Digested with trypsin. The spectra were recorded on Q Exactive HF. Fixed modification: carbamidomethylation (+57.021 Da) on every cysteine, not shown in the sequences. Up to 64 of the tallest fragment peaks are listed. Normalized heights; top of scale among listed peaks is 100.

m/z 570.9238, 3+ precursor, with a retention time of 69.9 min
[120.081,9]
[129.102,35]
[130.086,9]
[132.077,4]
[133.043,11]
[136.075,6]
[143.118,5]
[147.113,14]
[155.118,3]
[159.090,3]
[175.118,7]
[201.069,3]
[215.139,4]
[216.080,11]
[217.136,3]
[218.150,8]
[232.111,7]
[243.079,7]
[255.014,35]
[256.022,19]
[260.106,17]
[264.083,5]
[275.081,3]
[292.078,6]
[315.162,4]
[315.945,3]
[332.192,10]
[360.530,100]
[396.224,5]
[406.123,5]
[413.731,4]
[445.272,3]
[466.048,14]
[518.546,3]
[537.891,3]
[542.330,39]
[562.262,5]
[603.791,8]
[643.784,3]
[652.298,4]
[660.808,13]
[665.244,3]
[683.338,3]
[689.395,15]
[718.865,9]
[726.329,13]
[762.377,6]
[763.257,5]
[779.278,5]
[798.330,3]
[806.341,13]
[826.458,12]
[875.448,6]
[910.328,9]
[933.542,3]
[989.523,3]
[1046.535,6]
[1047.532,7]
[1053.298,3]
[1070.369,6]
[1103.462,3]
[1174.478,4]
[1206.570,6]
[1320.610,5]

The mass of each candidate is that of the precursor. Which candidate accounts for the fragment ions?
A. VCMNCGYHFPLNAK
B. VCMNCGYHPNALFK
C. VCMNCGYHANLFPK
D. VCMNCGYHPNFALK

Answer A: VCMNCGYHFPLNAK.

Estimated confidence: secure, 99%
Peak identities: 147.11 y1, 218.15 y2, 332.19 y3, 445.27 y4, 542.33 y5, 689.40 y6, 826.46 y7, 413.73 y7(2+), 989.52 y8, 1046.54 y9, 1206.57 y10, 603.79 y10(2+), 1320.61 y11, 660.81 y11(2+), 726.33 y12(2+), 806.34 y13(2+), 260.11 b2, 129.10 y1-H2O, 130.09 y1-NH3, 315.16 y3-NH3, 652.30 y11-NH3(2+), 232.11 a2, 396.22 int. PLNA, 406.12 int. CMN, 120.08 Imm-F, 133.04 Imm-C(cam), 136.08 Imm-Y, 1047.53 y9 isotope